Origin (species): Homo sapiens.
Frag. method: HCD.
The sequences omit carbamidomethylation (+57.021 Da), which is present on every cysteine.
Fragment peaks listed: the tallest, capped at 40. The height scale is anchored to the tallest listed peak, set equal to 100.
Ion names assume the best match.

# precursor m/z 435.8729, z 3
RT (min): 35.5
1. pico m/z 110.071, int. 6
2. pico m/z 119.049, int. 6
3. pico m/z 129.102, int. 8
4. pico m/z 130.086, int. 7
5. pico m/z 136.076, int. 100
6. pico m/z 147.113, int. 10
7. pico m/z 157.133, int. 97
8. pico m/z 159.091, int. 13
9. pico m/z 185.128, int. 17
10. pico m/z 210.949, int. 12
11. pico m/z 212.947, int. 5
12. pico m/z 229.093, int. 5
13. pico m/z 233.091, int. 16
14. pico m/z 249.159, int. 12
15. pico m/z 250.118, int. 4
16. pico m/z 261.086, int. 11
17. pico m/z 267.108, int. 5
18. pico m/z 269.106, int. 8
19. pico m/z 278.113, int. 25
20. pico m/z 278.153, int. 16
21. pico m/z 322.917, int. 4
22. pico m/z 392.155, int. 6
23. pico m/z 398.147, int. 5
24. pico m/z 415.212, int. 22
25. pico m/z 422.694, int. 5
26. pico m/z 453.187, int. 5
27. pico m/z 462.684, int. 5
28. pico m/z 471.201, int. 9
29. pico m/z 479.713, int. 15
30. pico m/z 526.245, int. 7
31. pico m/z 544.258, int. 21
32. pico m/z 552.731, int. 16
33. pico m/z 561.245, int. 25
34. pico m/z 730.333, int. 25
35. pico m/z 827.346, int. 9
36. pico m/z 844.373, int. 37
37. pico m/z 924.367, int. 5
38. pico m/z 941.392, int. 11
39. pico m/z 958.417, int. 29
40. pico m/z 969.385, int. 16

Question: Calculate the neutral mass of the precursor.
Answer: Neutral mass: 1304.597 Da; formula: (m/z − 1.00728) × 3.

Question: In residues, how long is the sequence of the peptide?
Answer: 10 amino acid residues.

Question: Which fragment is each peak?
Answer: 147.113 is y1, 278.153 is y2, 415.212 is y3, 544.258 is y4, 730.333 is y5, 844.373 is y6, 422.694 is y6²⁺, 958.417 is y7, 479.713 is y7²⁺, 561.245 is y8²⁺, 185.128 is b2, 129.102 is y1-H2O, 130.086 is y1-NH3, 526.245 is y4-H2O, 827.346 is y6-NH3, 941.392 is y7-NH3, 471.201 is y7-NH3²⁺, 552.731 is y8-NH3²⁺, 157.133 is a2, 229.093 is internal NN, 250.118 is internal YN-CO, 267.108 is internal EH, 269.106 is internal HM, 278.113 is internal YN, 392.155 is internal YNN, 398.147 is internal EHM, 453.187 is internal WEH, 110.071 is immonium H, 136.076 is immonium Y, 159.091 is immonium W

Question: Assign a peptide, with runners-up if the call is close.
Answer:
#1 ALYNNWEHMK | 99%

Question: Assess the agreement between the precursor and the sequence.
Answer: The error is -0.2 ppm, given a calculated m/z of 435.8730.

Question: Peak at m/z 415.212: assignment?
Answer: m/z 415.212: y3, the last 3 residues (HMK), charge 1+.

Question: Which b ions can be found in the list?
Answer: b2.

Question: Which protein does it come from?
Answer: Mitochondrial import inner membrane translocase subunit Tim23 (TIMM23, O14925), residues 192 to 201.